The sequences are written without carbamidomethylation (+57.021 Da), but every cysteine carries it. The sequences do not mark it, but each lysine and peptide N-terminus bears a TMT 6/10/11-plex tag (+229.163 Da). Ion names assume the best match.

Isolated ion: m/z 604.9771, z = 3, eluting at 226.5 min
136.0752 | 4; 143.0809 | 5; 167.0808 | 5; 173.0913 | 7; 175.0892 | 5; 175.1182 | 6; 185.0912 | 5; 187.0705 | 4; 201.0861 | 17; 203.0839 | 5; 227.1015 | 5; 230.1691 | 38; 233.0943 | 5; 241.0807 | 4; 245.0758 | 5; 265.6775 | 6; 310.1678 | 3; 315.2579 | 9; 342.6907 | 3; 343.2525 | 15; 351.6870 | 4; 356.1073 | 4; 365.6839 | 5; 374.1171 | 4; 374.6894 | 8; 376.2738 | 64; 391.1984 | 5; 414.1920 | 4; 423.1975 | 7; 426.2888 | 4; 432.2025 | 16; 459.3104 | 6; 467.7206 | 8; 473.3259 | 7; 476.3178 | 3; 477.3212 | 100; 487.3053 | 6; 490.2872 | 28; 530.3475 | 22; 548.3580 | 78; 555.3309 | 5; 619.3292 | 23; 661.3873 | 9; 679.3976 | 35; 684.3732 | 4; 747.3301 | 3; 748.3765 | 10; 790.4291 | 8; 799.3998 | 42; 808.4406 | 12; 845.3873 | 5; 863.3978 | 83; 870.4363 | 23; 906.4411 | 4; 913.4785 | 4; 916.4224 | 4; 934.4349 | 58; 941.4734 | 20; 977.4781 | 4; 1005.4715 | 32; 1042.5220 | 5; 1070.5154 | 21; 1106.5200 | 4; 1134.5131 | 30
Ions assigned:
  376.2738 y1 +K
  477.3212 y2 +T
  548.3580 y3 +A
  679.3976 y4 +M
  808.4406 y5 +E
  343.2525 b1 +I
  490.2872 b2 +M(+15.99)
  619.3292 b3 +E
  748.3765 b4 +E
  863.3978 b5 +D
  934.4349 b6 +A
  1005.4715 b7 +A
  1134.5131 b8 +E
  459.3104 y2-H2O
  530.3475 y3-H2O
  265.6775 y3-H2O^2+
  661.3873 y4-H2O
  790.4291 y5-H2O
  426.2888 b2-CH4SO
  555.3309 b3-CH4SO
  684.3732 b4-CH4SO
  799.3998 b5-CH4SO
  845.3873 b5-H2O
  870.4363 b6-CH4SO
  916.4224 b6-H2O
  941.4734 b7-CH4SO
  1070.5154 b8-CH4SO
  315.2579 a1
  906.4411 a6
  977.4781 a7
  1106.5200 a8
  143.0809 internal AA
  173.0913 internal AT
  175.0892 internal MA-CO
  187.0705 internal DA
  201.0861 internal AE
  203.0839 internal MA
  245.0758 internal ED
  356.1073 internal EED-H2O
  374.1171 internal EED
  230.1691 tag ion
Top candidate: IM(+15.99)EEDAAEMATK
Reliability: very strong, 99%
Modifications: oxidation on M2
Formula: C70[13C]8H131N15[15N]2O27S2
Precursor mass error: +2.4 ppm
Bond coverage: 11 of 11
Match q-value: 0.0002
Protein match: Meiosis-specific nuclear structural protein 1 (CHLRE_17g737100v5, A0A2K3CRG7)
Residues: 234-245
Organism: Chlamydomonas reinhardtii
Neutral mass: 1811.909 Da

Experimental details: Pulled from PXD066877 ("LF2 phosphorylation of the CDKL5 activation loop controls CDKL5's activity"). Taxon: Chlamydomonas reinhardtii. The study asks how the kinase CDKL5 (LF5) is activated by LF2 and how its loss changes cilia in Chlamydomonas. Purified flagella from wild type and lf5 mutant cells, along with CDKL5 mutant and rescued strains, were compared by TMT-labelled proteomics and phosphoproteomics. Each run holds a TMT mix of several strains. Digestion: trypsin. Fragmentation was done with HCD.